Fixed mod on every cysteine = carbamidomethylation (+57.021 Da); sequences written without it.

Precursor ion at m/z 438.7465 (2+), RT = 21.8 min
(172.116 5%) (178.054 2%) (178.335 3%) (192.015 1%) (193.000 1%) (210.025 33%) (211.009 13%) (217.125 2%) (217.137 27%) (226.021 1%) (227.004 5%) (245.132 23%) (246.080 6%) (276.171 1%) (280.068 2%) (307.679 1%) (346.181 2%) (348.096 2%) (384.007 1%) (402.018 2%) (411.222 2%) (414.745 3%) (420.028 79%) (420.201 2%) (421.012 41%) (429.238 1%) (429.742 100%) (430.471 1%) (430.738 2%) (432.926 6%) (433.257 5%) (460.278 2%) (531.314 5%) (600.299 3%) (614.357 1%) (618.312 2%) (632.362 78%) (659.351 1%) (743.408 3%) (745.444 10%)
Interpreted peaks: y4 = 460.278, y5 = 531.314, y6 = 632.362, y7 = 745.444, b2 = 245.132, b3 = 346.181, b6 = 659.351, y6-H2O = 614.357, y6-H2O++ = 307.679, a2 = 217.137, p-H2O++ = 429.742
Sequence: MLTAELAK (almost certain)
Molecular formula: C38H69N9O12S
Theoretical neutral mass: 875.4786 Da
Error: -0.2 ppm
Share of listed intensity explained: 52%

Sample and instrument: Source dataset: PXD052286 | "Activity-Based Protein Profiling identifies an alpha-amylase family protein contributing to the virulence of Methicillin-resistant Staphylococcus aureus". The biological material was derived from Staphylococcus aureus. Conditions of this sample: strain: USA300 JE2; material: cells; medium: tryptic soy agar with 100 mM MgCl2; time: 24 h growth; extract: streptavidin enrichment of probe-labelled proteins. Digested with trypsin. The spectra come from LTQ Orbitrap, and fragmentation was by CID.